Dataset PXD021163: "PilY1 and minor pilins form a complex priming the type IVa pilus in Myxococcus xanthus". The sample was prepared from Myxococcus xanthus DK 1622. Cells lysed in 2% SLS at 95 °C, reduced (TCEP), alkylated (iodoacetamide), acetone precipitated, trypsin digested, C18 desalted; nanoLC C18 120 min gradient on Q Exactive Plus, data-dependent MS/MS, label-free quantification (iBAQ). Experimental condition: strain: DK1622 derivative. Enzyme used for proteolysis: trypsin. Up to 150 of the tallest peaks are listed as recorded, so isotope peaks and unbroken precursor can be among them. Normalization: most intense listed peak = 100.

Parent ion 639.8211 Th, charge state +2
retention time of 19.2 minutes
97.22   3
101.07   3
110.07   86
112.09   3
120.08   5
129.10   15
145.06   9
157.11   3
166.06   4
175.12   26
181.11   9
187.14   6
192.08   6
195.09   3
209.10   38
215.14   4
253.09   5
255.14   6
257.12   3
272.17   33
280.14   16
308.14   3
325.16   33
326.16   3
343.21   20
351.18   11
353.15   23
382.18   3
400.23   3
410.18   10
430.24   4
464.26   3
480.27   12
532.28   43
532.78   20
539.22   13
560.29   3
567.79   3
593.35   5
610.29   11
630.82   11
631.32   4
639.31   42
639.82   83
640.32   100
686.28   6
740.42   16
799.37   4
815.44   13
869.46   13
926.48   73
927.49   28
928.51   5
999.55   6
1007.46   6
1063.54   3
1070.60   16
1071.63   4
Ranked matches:
#1 SGAHGEFLHAPR - confident, 99%
Modifications: none
Formula: C56H83N19O16
Calculated monoisotopic mass: 1277.6265 Da
Bond coverage: 10 of 11
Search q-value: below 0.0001
Protein: M18 family aminopeptidase (MXAN_2382, Q1D9S1)
Location: 241-252
Protein's organism: Myxococcus xanthus
Neutral mass: 1277.628 Da
Peak annotations:
y1	175.12
y2	272.17
y3	343.21
y4	480.27
y5	593.35
y6	740.42
y7	869.46
y8	926.48
y9	1063.54
y9++	532.28
y10++	567.79
b2	145.06
b4	353.15
b5	410.18
b6	539.22
b7	686.28
b8	799.37
b10	1007.46
y1-H2O	157.11
y2-NH3	255.14
a4	325.16
a5	382.18
p-H2O++	630.82
p++	639.82
int(AH-CO)	181.11
int(HG)	195.09
int(AH)	209.10
imm. H	110.07
imm. R-NH3	112.09
imm. F	120.08
a4 isotope	326.16
y9++ isotope	532.78
p-H2O++ isotope	631.32
p++ isotope	640.32
y8 isotope	927.49